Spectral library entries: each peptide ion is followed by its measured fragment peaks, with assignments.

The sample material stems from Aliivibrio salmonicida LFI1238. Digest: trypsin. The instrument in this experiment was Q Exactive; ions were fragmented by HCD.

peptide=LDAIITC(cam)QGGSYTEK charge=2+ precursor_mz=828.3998
300.155 [1000] = b3
229.118 [510] = b2
1130.478 [376] = y10
385.244 [255] = a4
413.239 [238] = b4
1243.562 [229] = y11
741.340 [171] = y7
1029.431 [132] = y9
157.133 [109] = int(AI-CO)
367.233 [101]
129.102 [75] = y1-H2O
201.123 [72] = a2
377.203 [68] = y3
852.373 [67] = y8-NH3
869.398 [62] = y8
147.113 [59] = y1
185.128 [57] = int(AI)
342.202 [54]
227.175 [52] = int(II)
272.160 [51] = a3
684.318 [48] = y6
199.180 [48] = int(II-CO)
540.266 [44] = y4
258.145 [43] = y2-H2O
496.277 [39]
276.155 [39] = y2
215.139 [37] = int(IT)
183.113 [36]
136.076 [35] = imm(Y)
289.096 [35] = int(C(cam)Q)
627.297 [34] = y5
130.086 [32] = y1-NH3
368.217 [31]
187.071 [30] = int(DA)
401.203 [29]
1112.469 [28] = y10-H2O
298.213 [26] = int(AII)
262.085 [25] = int(TC(cam))
254.149 [25]
514.287 [25]
1225.548 [23] = y11-H2O
383.191 [22]
390.143 [22] = int(TC(cam)Q)
481.302 [20]
526.324 [20] = b5
282.145 [20] = b3-H2O
498.329 [19] = a5
1113.458 [19] = y10-NH3
1012.407 [19] = y9-NH3
120.081 [18]
173.128 [18]
187.144 [18] = int(IT-CO)
133.043 [18] = imm(C(cam))
515.219 [18] = y9++
851.387 [17] = y8-H2O
559.214 [17]
255.134 [17]
240.134 [17]
201.087 [15]
175.119 [15]
228.134 [15]
330.165 [15]
297.181 [14]
458.166 [14]
Match probability: 0.99

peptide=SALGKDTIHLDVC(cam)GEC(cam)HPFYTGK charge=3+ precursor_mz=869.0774
712.366 [1000] = y6
576.307 [685] = b11++
305.182 [504] = y3
468.246 [468] = y4
186.124 [358] = y2-H2O
462.251 [334] = b9++
1168.037 [323] = y20++ iso1
204.134 [321] = y2
1355.552 [293] = y11
1195.520 [275] = y10
786.436 [250] = b8
1569.645 [244] = y13
910.398 [193] = y15++
1167.537 [184] = y20++
1454.618 [177] = y12
923.494 [176] = b9
251.150 [171] = int(IH)
497.272 [165]
1075.479 [161] = y18++ iso1
947.430 [159] = b17++
366.177 [153] = int(HLD)
1009.456 [148] = y8
245.128 [145] = int(PF)
572.304 [144] = b6
765.426 [142]
272.160 [136] = b3
816.389 [130] = y21+++
880.451 [128]
678.279 [126] = y11++
849.427 [118] = y7
1682.738 [117] = y14
185.165 [117]
408.191 [117] = int(PFY)
625.840 [115] = b12++
1074.976 [112] = y18++
1151.619 [109]
227.139 [108]
778.692 [108] = y20+++
217.133 [107] = int(PF-CO)
518.793 [103] = b10++
615.315 [100] = y5
652.340 [98]
1151.024 [93] = b20++
842.366 [92] = y14++ iso1
673.351 [91] = b7
1138.504 [90] = y9
515.282 [89]
727.810 [88] = y12++
301.150 [87] = int(GKD)
694.357 [87] = y6-H2O
580.310 [85]
289.096 [84]
768.427 [84] = b8-H2O
933.436 [83]
841.865 [82] = y14++
223.155 [82] = int(IH-CO)
347.102 [80] = int(C(cam)GE)
1069.992 [80]
1224.077 [78] = y21++
695.331 [78]
348.166 [76]
628.368 [76]
831.414 [72] = y7-H2O
584.274 [72]
Match probability: 0.99

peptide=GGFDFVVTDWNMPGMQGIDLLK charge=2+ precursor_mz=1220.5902
1071.586 [1000] = y10
377.145 [359] = b4
263.102 [258] = int(FD)
699.313 [237]
431.191 [230]
524.214 [216] = b5
623.284 [210] = b6
1202.626 [189] = y11
1502.753 [186] = y13
496.219 [179] = a5
658.413 [177] = y6
1718.823 [170] = y15
595.288 [165] = a6
578.259 [163]
169.097 [140]
476.215 [138]
262.118 [136] = b3
1316.662 [134] = y12
488.308 [124] = y4
175.119 [121]
260.197 [120] = y2
235.108 [119] = int(FD-CO)
430.209 [119] = int(MQGI)
1817.905 [119] = y16
1205.625 [116]
507.261 [115]
219.149 [112] = int(FV-CO)
247.143 [112] = int(FV)
577.276 [111]
1617.780 [110] = y14
365.148 [107]
414.177 [105]
320.124 [103] = int(GFD)
479.191 [103]
1204.622 [102]
458.204 [101]
286.140 [100] = int(GID)
201.123 [95] = int(VT)
584.287 [94] = int(PGMQGI)
812.398 [94]
1130.593 [93]
211.144 [92]
925.483 [85]
464.217 [84]
362.171 [83] = int(DFV)
229.118 [81] = int(ID)
205.097 [80] = int(GF)
373.280 [78] = y3
1043.566 [71]
550.265 [69]
769.450 [69] = y7-NH3
217.097 [68]
1141.630 [67]
1054.573 [66]
443.262 [65]
203.121 [64]
490.266 [64]
359.172 [63]
721.391 [63]
200.139 [63]
359.135 [63] = b4-H2O
197.129 [62]
228.134 [62]
722.351 [61] = b7
Match probability: 0.99

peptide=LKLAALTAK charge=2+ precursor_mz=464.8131
129.102 [1000] = y1-H2O
86.097 [438] = imm(L/I)
72.081 [312]
84.081 [224] = imm(K-NH3)
120.081 [212]
70.066 [169]
101.071 [128]
147.113 [110] = y1
361.025 [106]
171.149 [101]
223.064 [95]
687.438 [85] = y7
143.118 [80]
84.045 [75]
242.186 [73] = b2
187.144 [65]
175.119 [58]
130.086 [54] = y1-NH3
359.028 [46]
574.356 [45] = y6
102.055 [43]
319.197 [41] = y3
110.072 [40]
256.165 [40] = int(LAA)
431.087 [37]
136.076 [37]
74.061 [35] = imm(T)
185.092 [34]
157.097 [34]
91.058 [33]
503.318 [33] = y5
149.023 [32]
200.139 [32] = y2-H2O
408.772 [32]
197.165 [31]
355.270 [30] = b3
408.271 [29] = y8++
171.113 [28]
389.250 [28]
173.092 [27]
218.150 [27] = y2
328.708 [26]
104.053 [26]
185.128 [26]
73.047 [25]
167.055 [25]
157.133 [24]
429.089 [23]
212.103 [23]
170.060 [21]
602.387 [21]
730.407 [20]
273.139 [20]
270.181 [20]
225.160 [20] = b2-NH3
410.240 [20]
185.165 [20]
169.133 [20]
199.144 [20]
357.212 [19] = int(AALT)
159.092 [18]
559.357 [18]
288.202 [17]
112.087 [17]
Match probability: 0.99

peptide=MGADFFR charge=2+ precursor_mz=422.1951
104.053 [1000] = imm(M)
86.097 [500]
120.081 [219] = imm(F)
207.113 [170]
189.069 [162] = b2
712.341 [124] = y6
175.119 [115] = y1
72.081 [110]
61.011 [109]
469.256 [106] = y3
74.061 [82]
87.056 [68]
129.102 [67]
161.074 [64] = a2
84.081 [46]
70.066 [46]
147.113 [42]
136.076 [40]
248.160 [40]
305.160 [39] = y2-NH3
584.282 [37] = y4
322.187 [36] = y2
130.086 [32]
60.045 [28]
101.071 [28] = int(GA-CO)
249.123 [27]
143.118 [27]
158.092 [27] = y1-NH3
84.045 [27]
159.092 [27]
244.093 [26] = int(GAD)
655.319 [26] = y5
260.106 [25] = b3
129.066 [24] = int(GA)
235.108 [24]
144.048 [23]
116.053 [22]
200.139 [22]
157.134 [21]
171.113 [20]
199.181 [19]
69.071 [19]
609.360 [17]
272.175 [17]
183.113 [16]
141.066 [16]
130.065 [16]
545.305 [15]
110.072 [15]
112.087 [14] = imm(R-NH3)
190.098 [14]
185.165 [14]
221.128 [14]
260.196 [14]
162.091 [14]
361.244 [13]
113.071 [13]
170.060 [13]
251.046 [13]
255.149 [13]
92.174 [13]
102.055 [12]
116.071 [12]
88.040 [12] = imm(D)
Match probability: 0.99

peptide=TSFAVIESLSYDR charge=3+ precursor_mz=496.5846
540.241 [1000] = y4
175.119 [697] = y1
120.081 [628] = imm(F)
740.357 [359] = y6
453.209 [316] = y3
173.128 [311] = int(SL-CO)
407.192 [287] = b4
136.076 [242] = imm(Y)
161.092 [238] = a2
219.113 [198] = int(FA)
506.261 [195] = b5
318.145 [182] = b3-H2O
223.108 [181] = int(SY-CO)
653.325 [172] = y5
189.087 [162] = b2
116.071 [158]
201.123 [152] = int(SL)
336.155 [144] = b3
488.251 [142] = b5-H2O
273.119 [142] = y2-NH3
869.399 [139] = y7
143.118 [136] = int(AV-CO)
290.146 [130] = y2
129.102 [127]
306.145 [116] = int(SFA)
215.139 [114] = int(IE-CO)
389.182 [112] = b4-H2O
158.092 [101] = y1-NH3
171.113 [101] = int(AV)
243.134 [98] = int(IE)
185.165 [97] = int(VI-CO)
191.118 [96] = int(FA-CO)
851.390 [92] = y7-H2O
318.181 [88] = int(FAV)
235.108 [83] = int(SF)
147.113 [81]
207.113 [75] = int(SF-CO)
199.071 [73]
110.072 [71]
171.076 [66] = b2-H2O
244.166 [66]
143.082 [62]
288.134 [62] = int(SFA-H2O)
478.267 [61] = a5
181.061 [59]
387.202 [56]
312.156 [54]
251.102 [52] = int(SY)
213.160 [51] = int(VI)
405.213 [49] = int(SFAV)
112.087 [48] = imm(R-NH3)
470.241 [48]
722.346 [46] = y6-H2O
461.238 [43]
130.086 [42]
601.334 [39] = b6-H2O
523.212 [38] = y4-NH3
436.182 [38] = y3-NH3
619.345 [35] = b6
279.098 [35] = int(YD)
158.056 [34]
273.159 [34]
379.197 [34] = a4
982.479 [34] = y8
Match probability: 0.99